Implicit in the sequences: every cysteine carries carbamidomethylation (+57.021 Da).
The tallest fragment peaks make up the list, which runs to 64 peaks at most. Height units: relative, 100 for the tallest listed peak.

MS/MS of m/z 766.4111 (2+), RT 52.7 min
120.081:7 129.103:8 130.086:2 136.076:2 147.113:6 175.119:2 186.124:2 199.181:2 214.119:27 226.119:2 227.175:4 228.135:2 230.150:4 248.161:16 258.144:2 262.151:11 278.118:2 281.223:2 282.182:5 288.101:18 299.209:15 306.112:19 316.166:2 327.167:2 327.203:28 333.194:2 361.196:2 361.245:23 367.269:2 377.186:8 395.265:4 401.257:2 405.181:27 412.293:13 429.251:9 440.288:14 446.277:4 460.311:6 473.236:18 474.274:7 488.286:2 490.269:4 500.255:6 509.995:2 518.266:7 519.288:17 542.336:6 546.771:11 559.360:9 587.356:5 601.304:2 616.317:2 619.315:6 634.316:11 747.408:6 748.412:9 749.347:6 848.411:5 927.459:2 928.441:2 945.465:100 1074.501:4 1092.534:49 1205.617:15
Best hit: GGVLLFPVDDKESR, 0.99
Chemical formula: C68H110N18O22
Calculated monoisotopic mass: 1530.8042 Da
Precursor error: +2.2 ppm
Matched intensity: 62%
Backbone bonds with an ion: 10 of 13
Organism: Homo sapiens
Peak labels:
120.081,F immonium
175.119,y1
186.124,a3
199.181,int. LL-CO
214.119,b3
227.175,int. LL
230.150,int. KE-CO
258.144,int. KE
262.151,y2
299.209,a4
327.203,b4
412.293,a5
440.288,b5
473.236,y8++
519.288,y4
546.771,y9++
559.360,a6
587.356,b6
634.316,y5
749.347,y6
848.411,y7
927.459,y8-H2O
928.441,y8-NH3
945.465,y8
1092.534,y9
1205.617,y10

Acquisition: Species of origin: Homo sapiens. Tandem mass spectra were obtained by HCD.